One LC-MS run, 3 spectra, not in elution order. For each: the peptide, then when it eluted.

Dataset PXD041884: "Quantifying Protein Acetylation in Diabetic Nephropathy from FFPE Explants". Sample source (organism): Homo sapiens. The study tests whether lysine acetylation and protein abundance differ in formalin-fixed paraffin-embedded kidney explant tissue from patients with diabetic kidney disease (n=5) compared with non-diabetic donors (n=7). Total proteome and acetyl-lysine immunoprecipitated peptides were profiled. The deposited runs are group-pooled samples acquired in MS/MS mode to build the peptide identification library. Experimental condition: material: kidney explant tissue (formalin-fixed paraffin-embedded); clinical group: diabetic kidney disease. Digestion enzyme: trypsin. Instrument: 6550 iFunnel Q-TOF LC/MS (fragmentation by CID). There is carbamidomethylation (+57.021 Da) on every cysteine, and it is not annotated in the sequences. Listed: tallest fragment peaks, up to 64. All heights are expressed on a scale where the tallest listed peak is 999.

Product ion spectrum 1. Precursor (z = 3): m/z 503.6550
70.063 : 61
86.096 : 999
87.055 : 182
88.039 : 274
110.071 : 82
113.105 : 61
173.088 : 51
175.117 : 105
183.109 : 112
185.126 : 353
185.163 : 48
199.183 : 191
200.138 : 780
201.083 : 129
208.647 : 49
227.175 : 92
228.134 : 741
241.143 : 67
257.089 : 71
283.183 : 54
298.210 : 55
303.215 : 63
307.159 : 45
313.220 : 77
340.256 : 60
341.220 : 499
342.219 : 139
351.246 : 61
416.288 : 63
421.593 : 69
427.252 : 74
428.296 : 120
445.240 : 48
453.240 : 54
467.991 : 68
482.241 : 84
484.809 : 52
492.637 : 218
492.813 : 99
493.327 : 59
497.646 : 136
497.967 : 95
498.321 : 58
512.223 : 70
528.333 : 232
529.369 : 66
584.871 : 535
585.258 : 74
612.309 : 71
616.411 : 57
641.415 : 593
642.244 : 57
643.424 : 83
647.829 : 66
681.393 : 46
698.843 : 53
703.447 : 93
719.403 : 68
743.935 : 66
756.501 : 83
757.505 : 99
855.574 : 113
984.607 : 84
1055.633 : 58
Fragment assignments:
y(1): 175.117
y(2): 303.215
y(5): 643.424
y(6): 756.501
y(7): 855.574
y(7)(2+): 428.296
y(8): 984.607
y(8)(2+): 492.813
y(9)(2+): 528.333
y(10)(2+): 584.871
y(11)(2+): 641.415
b(2): 228.134
b(3): 341.220
a(1): 87.055
a(2): 200.138
a(3): 313.220
precursor-H2O(3+): 497.646
int(LA): 185.126
int(LL): 227.175
int(LLA): 298.210
int(LLL): 340.256
int(LLAE): 427.252
imm. L/I: 86.096
Interpretation: NLLLAEVINIIKR (prob. 0.99)
RT: 73.7 min

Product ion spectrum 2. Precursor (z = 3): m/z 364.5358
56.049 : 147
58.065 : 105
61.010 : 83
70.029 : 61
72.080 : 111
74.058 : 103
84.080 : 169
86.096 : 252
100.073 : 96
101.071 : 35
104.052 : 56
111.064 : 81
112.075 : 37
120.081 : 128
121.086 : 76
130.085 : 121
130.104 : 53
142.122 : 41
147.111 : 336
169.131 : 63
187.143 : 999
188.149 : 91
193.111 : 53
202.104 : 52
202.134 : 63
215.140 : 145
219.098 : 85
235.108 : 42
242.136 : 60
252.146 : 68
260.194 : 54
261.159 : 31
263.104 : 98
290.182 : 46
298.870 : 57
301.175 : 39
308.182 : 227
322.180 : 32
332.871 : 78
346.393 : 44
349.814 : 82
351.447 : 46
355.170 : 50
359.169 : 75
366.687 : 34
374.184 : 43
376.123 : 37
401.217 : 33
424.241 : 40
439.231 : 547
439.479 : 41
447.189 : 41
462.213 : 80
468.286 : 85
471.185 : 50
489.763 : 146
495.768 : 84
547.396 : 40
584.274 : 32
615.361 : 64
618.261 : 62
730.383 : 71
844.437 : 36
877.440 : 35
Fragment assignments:
y(1): 147.111
y(1)(2+): 74.058
y(2): 260.194
y(4): 468.286
y(5): 615.361
y(5)(2+): 308.182
y(6): 730.383
y(7): 877.440
y(7)(2+): 439.231
y(8)(2+): 495.768
b(2): 215.140
y(1)-NH3: 130.085
a(2): 187.143
int(IF): 261.159
imm. K-NH3: 84.080
imm. L/I: 86.096
imm. F: 120.081
Interpretation: TIFDFHAIK (prob. 0.99)
RT: 45.3 min

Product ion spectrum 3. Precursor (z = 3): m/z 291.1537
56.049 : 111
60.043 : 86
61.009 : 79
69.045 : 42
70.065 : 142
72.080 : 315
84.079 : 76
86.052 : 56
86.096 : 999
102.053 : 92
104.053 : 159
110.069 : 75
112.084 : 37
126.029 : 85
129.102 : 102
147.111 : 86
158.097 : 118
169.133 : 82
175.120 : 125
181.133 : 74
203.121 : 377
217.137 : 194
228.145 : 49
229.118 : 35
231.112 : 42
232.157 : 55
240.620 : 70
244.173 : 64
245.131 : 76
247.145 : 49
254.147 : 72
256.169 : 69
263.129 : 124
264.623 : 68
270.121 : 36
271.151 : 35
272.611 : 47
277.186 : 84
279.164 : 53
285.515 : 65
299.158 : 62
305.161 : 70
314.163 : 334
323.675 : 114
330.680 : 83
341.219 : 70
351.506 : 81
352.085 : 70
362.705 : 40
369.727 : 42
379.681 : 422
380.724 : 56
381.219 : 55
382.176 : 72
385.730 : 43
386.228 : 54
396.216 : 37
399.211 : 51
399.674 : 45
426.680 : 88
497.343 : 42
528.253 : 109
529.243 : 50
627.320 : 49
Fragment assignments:
y(1): 175.120
y(3): 399.211
y(4): 528.253
y(5): 627.320
y(5)(2+): 314.163
y(6)(2+): 379.681
b(2): 245.131
y(5)-H2O(2+): 305.161
a(2): 217.137
int(VE): 229.118
imm. S: 60.043
imm. V: 72.080
imm. L/I: 86.096
imm. M: 104.053
imm. H: 110.069
Interpretation: LMVESHR (prob. 0.95)
RT: 11.8 min